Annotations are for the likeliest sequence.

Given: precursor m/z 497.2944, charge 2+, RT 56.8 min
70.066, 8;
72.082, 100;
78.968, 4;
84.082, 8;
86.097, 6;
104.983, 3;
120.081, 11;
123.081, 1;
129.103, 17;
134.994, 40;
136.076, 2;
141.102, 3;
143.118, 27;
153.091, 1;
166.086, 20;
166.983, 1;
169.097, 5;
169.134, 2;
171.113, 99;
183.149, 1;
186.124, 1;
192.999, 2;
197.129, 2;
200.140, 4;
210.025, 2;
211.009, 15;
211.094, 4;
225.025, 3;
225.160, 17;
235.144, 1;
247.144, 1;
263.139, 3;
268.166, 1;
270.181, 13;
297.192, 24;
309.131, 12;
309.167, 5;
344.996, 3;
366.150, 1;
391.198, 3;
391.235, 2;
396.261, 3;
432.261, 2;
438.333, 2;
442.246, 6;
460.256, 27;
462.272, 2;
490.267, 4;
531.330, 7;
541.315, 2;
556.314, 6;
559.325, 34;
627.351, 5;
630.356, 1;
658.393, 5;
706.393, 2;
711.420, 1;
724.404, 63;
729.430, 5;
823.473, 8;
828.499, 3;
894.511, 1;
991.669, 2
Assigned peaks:
- imm(V), 72.082
- b2, 171.113
- y6, 724.404
- int PAKYV, 559.325
- a2, 143.118
- int PAKY, 460.256
- int PAK, 297.192
- y1, 166.086
- b3, 270.181
- imm(F), 120.081
- imm(P), 70.066
- imm(K-17), 84.082
- y7, 823.473
- y4, 556.314
- b7, 729.430
- y5, 627.351
- int PA, 169.097
- int AK, 200.140
- int PA-28, 141.102
- int VPAK, 396.261
- int YV, 263.139
- b8, 828.499
- int KYV, 391.235
- int AKYV, 462.272
- int VP, 197.129
- imm(Y), 136.076
- int VP-28, 169.134
- y2-18, 247.144
- int YV-28, 235.144
- y8, 894.511
- b7-18, 711.420
- int AVP, 268.166
Candidate sequences:
#1 VAVPAKYVF (firm)
Mods: none
Chemical formula: C50H76N10O11
Calculated monoisotopic mass: 992.5695 Da
Error: +4.8 ppm
Matched intensity: 74%
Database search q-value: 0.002
Observed mass: 992.574 Da
Order not shown by the fragments: K6-Y7

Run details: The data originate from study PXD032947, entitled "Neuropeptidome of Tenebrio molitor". The sample analysed here came from Tenebrio molitor. Digestion protocol: none (no protease). What were the spectra measured on? Q Exactive.